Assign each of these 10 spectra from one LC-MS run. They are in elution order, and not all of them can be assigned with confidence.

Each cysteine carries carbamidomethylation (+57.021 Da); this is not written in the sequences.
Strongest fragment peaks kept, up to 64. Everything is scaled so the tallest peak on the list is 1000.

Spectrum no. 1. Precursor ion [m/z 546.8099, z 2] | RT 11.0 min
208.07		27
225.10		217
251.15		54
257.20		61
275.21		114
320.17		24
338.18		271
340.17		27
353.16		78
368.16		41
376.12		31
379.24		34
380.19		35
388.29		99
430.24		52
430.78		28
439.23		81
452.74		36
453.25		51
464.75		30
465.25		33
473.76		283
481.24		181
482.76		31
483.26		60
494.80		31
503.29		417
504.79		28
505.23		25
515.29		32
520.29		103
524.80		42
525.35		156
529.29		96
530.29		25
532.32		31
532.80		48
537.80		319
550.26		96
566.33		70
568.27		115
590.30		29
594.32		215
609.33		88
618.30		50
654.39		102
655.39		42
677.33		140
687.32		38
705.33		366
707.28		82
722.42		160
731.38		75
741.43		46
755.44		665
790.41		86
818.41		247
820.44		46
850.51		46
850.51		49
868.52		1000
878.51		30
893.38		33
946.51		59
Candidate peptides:
1. SHLTEHLKK: near certain, 99%
Formula: C48H81N15O14 | Theoretical neutral mass: 1091.6087 Da | Stretches of unproven order: none
Fragment annotation:
  275.21 y2
  388.29 y3
  525.35 y4
  654.39 y5
  755.44 y6
  868.52 y7
  503.29 y8++
  225.10 b2
  338.18 b3
  439.23 b4
  568.27 b5
  705.33 b6
  353.16 b6++
  818.41 b7
  946.51 b8
  473.76 b8++
  257.20 y2-H2O
  850.51 y7-H2O
  320.17 b3-H2O
  550.26 b5-H2O
  687.32 b6-H2O
  464.75 b8-H2O++
  677.33 a6
  790.41 a7
  537.80 prec-H2O++
  251.15 int(HL)
  368.16 int(TEH)
  379.24 int(HLK)
  380.19 int(EHL)
  481.24 int(HLTE)
  465.25 b8-H2O++ 13C

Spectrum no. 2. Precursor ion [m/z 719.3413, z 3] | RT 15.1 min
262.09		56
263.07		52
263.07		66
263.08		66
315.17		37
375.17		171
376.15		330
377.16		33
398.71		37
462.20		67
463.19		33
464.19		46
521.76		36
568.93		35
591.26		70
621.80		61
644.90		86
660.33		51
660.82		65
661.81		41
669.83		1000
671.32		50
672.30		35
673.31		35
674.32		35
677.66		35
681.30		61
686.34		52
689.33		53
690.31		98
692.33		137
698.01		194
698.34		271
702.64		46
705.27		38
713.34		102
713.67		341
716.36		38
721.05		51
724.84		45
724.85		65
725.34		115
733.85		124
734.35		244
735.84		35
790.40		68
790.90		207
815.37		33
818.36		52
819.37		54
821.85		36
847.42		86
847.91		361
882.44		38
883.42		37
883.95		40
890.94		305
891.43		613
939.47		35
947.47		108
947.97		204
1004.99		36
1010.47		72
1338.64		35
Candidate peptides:
1. M[Oxidation]NLSN[Deamidated]LQPAEGSTHNQNKR: toss-up, 40%
2. M[Oxidation]N[Deamidated]LSNLQPAEGSTHNQNKR: long shot, 35%
3. M[Oxidation]NLSNLQ[Deamidated]PAEGSTHNQNKR: long shot, 10%
These differ only in where the modification sits.
Fragment annotation (top candidate):
  398.71 y6++
  1338.64 y12
  669.83 y12++
  733.85 y13++
  790.40 y14++
  847.91 y15++
  891.43 y16++
  947.97 y17++
  1004.99 y18++
  262.09 b2
  375.17 b3
  462.20 b4
  690.31 b6
  818.36 b7
  660.82 y12-H2O++
  724.85 y13-H2O++
  725.34 y13-NH3++
  882.44 y16-H2O++
  939.47 y17-NH3++
  672.30 b6-H2O
  698.01 prec-CH4SO+++
  713.34 prec-H2O+++
  713.67 prec-NH3+++
  315.17 int(NLS)
  698.34 prec-CH4SO+++ 13C

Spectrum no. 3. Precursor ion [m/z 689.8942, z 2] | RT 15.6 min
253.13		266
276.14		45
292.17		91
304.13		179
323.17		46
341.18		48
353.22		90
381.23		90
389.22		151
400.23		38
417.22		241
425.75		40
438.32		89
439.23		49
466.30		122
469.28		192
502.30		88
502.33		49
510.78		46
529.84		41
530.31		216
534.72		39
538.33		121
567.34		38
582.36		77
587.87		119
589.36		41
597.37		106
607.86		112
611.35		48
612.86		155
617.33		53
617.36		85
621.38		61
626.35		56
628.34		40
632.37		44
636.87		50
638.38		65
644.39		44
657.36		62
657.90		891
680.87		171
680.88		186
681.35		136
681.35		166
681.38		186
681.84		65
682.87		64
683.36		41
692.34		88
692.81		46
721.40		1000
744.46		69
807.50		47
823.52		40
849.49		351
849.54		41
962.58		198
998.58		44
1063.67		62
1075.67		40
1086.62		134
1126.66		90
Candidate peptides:
1. GM[Oxidation]VIIKPGSVKPH: near certain, 99%
Formula: C62H107N17O16S | Theoretical neutral mass: 1377.7802 Da | Stretches of unproven order: G1-M2, P7-V10, P12-H13
Fragment annotation:
  253.13 y2
  381.23 y3
  721.40 y7
  849.49 y8
  962.58 y9
  1075.67 y10
  538.33 y10++
  587.87 y11++
  304.13 b3
  417.22 b4
  530.31 b5
  998.58 b10
  1126.66 b11
  353.22 b4-CH4SO
  466.30 b5-CH4SO
  276.14 a3
  389.22 a4
  502.30 a5
  657.90 prec-CH4SO++
  680.88 prec-H2O++
  681.38 prec-NH3++
  341.18 int(PGSV)
  469.28 int(PGSVK)

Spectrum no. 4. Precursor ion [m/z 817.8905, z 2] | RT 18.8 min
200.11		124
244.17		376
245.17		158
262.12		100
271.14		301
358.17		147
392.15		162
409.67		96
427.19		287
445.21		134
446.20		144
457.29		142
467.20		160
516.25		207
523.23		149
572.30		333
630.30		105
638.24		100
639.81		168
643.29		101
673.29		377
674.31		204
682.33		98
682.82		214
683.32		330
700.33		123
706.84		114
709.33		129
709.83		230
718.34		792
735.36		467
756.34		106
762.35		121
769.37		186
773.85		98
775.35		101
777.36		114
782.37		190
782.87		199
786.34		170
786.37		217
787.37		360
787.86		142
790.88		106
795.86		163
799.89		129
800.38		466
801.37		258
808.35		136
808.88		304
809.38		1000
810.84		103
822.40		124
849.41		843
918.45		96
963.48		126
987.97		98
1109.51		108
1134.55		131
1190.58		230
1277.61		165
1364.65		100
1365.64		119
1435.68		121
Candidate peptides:
1. AQASSGGNINYNN[Deamidated]VPK: toss-up, 55%
2. AQASSGGNINYN[Deamidated]NVPK: toss-up, 40%
These differ only in where the modification sits.
Fragment annotation (top candidate):
  244.17 y2
  572.30 y5
  735.36 y6
  849.41 y7
  1190.58 y11
  1277.61 y12
  1364.65 y13
  682.82 y13++
  1435.68 y14
  718.34 y14++
  782.37 y15++
  271.14 b3
  358.17 b4
  445.21 b5
  673.29 b8
  786.37 b9
  630.30 y12-H2O++
  674.31 y13-NH3++
  709.33 y14-H2O++
  709.83 y14-NH3++
  773.85 y15-NH3++
  427.19 b5-H2O
  808.88 prec-H2O++
  809.38 prec-NH3++
  392.15 int(NYN)
  683.32 y13++ 13C

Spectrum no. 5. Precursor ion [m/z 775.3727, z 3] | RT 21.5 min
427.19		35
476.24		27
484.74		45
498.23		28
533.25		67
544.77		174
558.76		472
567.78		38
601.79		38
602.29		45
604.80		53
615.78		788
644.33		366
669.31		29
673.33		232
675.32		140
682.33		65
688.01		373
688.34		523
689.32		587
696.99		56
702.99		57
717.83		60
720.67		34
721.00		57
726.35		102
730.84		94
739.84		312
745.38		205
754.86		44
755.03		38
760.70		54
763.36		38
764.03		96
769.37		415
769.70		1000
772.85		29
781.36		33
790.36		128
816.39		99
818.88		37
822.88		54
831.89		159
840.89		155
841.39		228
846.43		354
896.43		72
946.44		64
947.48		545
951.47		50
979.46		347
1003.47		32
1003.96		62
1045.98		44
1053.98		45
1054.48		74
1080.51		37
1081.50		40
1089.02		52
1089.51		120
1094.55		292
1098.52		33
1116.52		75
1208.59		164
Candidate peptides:
1. FN[Deamidated]GGRPSVYHNFTTTPNNTAK: very likely, 90%
Formula: C102H150N30O33 | Theoretical neutral mass: 2323.0982 Da | Stretches of unproven order: G3-R5, P6-V8, P16-N17, A20-K21
Fragment annotation:
  644.33 y6
  745.38 y7
  846.43 y8
  947.48 y9
  1094.55 y10
  1208.59 y11
  604.80 y11++
  673.33 y12++
  754.86 y13++
  896.43 y16++
  688.01 y19+++
  1089.02 y20++
  726.35 y20+++
  533.25 b5
  816.39 b8
  979.46 b9
  1116.52 b10
  558.76 b10++
  615.78 b11++
  689.32 b12++
  739.84 b13++
  790.36 b14++
  840.89 b15++
  946.44 b17++
  1003.47 b18++
  1053.98 b19++
  730.84 b13-H2O++
  781.36 b14-H2O++
  831.89 b15-H2O++
  951.47 a9
  769.37 prec-H2O+++
  769.70 prec-NH3+++
  427.19 int(TPNN)
  498.23 int(PNNTA)
  688.34 y19+++ 13C
  841.39 b15++ 13C
  1003.96 b18++ 13C
  1054.48 b19++ 13C
  1089.51 y20++ 13C

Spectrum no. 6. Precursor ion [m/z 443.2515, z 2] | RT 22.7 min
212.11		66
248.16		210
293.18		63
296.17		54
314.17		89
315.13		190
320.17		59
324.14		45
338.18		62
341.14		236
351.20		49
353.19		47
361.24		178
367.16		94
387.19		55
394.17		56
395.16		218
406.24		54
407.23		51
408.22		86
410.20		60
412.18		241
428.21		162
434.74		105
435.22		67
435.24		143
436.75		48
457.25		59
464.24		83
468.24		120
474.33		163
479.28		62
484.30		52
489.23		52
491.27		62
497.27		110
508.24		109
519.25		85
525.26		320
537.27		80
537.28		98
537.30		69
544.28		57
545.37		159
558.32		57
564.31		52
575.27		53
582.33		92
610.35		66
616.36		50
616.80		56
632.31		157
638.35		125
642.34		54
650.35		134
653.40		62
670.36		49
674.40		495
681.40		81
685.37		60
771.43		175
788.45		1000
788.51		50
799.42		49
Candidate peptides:
1. PNEALITK: very likely, 90%
Formula: C39H68N10O13 | Theoretical neutral mass: 884.4967 Da | Stretches of unproven order: T7-K8
Fragment annotation:
  248.16 y2
  361.24 y3
  474.33 y4
  545.37 y5
  674.40 y6
  788.45 y7
  212.11 b2
  341.14 b3
  412.18 b4
  525.26 b5
  638.35 b6
  771.43 y7-NH3
  394.17 b4-H2O
  395.16 b4-NH3
  508.24 b5-NH3
  497.27 a5
  610.35 a6
  434.74 prec-NH3++
  314.17 int(EAL)
  315.13 int(NEA)
  428.21 int(NEAL)

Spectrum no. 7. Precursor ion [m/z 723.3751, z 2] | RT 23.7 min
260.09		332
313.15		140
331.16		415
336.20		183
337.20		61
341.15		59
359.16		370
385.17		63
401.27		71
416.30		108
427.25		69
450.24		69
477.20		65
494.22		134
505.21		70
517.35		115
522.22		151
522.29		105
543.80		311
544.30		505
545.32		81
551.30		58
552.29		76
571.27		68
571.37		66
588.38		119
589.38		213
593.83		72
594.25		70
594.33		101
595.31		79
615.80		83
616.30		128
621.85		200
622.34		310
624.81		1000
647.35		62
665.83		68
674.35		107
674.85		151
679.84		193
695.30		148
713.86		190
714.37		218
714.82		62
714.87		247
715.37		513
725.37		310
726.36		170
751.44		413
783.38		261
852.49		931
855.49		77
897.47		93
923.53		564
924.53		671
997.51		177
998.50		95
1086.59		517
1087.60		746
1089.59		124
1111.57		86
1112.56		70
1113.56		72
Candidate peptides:
1. SDGVYATYATLKR with an M+1 precursor: near certain, 99%
Formula: C64H101N17O21 | Theoretical neutral mass: 1443.7358 Da | Stretches of unproven order: S1-D2, L11-R13
Fragment annotation:
  416.30 y3
  517.35 y4
  588.38 y5
  751.44 y6
  852.49 y7
  923.53 y8
  1086.59 y9
  543.80 y9++
  621.85 y11++
  260.09 b3
  359.16 b4
  522.22 b5
  571.37 y5-NH3
  341.15 b4-H2O
  331.16 a4
  494.22 a5
  713.86 prec-H2O++
  714.37 prec-NH3++
  544.30 y9++ 13C
  589.38 y5 13C
  622.34 y11++ 13C
  714.87 prec-NH3++ 13C
  924.53 y8 13C
  1087.60 y9 13C

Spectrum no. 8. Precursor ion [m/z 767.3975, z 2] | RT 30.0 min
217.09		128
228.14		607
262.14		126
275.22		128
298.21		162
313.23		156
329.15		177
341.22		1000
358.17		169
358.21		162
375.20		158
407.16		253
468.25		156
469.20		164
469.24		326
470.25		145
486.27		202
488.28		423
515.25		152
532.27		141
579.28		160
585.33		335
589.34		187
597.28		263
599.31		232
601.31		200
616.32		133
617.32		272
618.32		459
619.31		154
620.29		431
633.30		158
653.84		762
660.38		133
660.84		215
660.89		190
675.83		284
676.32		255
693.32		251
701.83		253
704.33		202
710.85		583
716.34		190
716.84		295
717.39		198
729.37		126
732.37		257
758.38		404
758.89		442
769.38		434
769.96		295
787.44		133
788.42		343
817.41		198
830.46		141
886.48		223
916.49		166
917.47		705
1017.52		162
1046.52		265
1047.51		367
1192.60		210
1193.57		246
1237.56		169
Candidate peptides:
1. INIFEEAVN[Deamidated]NNKK: toss-up, 50%
2. INIFEEAVNNN[Deamidated]KK: long shot, 25%
3. INIFEEAVNN[Deamidated]NKK: long shot, 20%
These differ only in where the modification sits.
Fragment annotation (top candidate):
  618.32 y5
  717.39 y6
  788.42 y7
  917.47 y8
  1046.52 y9
  1193.57 y10
  597.28 y10++
  653.84 y11++
  710.85 y12++
  228.14 b2
  341.22 b3
  488.28 b4
  617.32 b5
  817.41 b7
  916.49 b8
  486.27 y4-NH3
  515.25 y9-NH3++
  599.31 b5-H2O
  313.23 a3
  758.38 prec-H2O++
  758.89 prec-NH3++
  329.15 int(VN[Deamidated]N)
  375.20 int(NIF)

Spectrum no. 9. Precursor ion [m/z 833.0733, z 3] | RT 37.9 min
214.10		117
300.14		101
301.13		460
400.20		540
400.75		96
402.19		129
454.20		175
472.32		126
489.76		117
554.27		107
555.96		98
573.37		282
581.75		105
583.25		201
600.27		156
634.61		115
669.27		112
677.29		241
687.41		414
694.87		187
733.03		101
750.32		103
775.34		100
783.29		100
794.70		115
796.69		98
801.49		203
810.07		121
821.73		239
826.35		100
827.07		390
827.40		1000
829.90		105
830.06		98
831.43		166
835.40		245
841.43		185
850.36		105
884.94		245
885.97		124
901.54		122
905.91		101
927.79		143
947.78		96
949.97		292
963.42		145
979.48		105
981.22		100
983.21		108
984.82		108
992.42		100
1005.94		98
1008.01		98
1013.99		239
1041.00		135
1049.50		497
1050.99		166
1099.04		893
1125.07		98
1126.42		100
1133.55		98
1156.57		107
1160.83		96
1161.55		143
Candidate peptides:
1. WNVAEESFM[Oxidation]KN[Deamidated]NETINTLALR: likely, 70%
2. WNVAEESFM[Oxidation]KNN[Deamidated]ETINTLALR: long shot, 25%
These differ only in where the modification sits.
Fragment annotation (top candidate):
  472.32 y4
  573.37 y5
  687.41 y6
  400.75 y7++
  901.54 y8
  841.43 y14++
  884.94 y15++
  1013.99 y17++
  1049.50 y18++
  1099.04 y19++
  733.03 y19+++
  301.13 b2
  400.20 b3
  600.27 b5
  963.42 b8
  677.29 b11++
  905.91 b15++
  1041.00 y18-NH3++
  454.20 b4-NH3
  583.25 b5-NH3
  827.07 prec-H2O+++
  827.40 prec-NH3+++

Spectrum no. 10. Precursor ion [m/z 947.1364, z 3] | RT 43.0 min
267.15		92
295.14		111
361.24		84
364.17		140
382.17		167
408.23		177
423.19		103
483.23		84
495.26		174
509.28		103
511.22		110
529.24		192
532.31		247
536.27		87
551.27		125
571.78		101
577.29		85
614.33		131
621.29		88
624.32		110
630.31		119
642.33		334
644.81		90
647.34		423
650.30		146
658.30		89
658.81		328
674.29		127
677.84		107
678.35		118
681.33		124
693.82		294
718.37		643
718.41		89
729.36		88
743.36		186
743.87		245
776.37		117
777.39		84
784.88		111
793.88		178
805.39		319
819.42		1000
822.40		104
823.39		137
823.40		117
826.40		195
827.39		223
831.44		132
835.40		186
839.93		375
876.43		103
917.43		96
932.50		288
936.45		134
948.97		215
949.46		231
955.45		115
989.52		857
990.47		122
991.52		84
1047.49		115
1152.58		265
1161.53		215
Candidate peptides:
1. FFSFLYGQGNPGAVTTYGLTAN[Deamidated]GNLTK: very likely, 95%
2. FFSFLYGQGNPGAVTTYGLTANGN[Deamidated]LTK: long shot, 5%
These differ only in where the modification sits.
Formula: C131H191N31O40 | Theoretical neutral mass: 2838.3865 Da | Stretches of unproven order: G7-Q8, P11-V14, G23-N24, L25-K27
Fragment annotation (top candidate):
  361.24 y3
  532.31 y5
  647.34 y6
  718.37 y7
  819.42 y8
  932.50 y9
  989.52 y10
  495.26 y10++
  1152.58 y11
  677.84 y13++
  839.93 y17++
  295.14 b2
  382.17 b3
  529.24 b4
  642.33 b5
  805.39 b6
  990.47 b8
  1047.49 b9
  1161.53 b10
  630.31 y6-NH3
  364.17 b3-H2O
  624.32 b5-H2O
  614.33 a5
  777.39 a6
  423.19 int(TTYG)
  678.35 y13++ 13C

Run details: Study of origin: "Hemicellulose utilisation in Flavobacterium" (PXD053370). In terms of species, the sample is from Flavobacterium sp. F52. Recorded for this sample: strain: DSM2064 (UW101); material: whole cells; medium: minimal A medium with glucose. The digesting enzyme was trypsin. Data were collected on Orbitrap Fusion.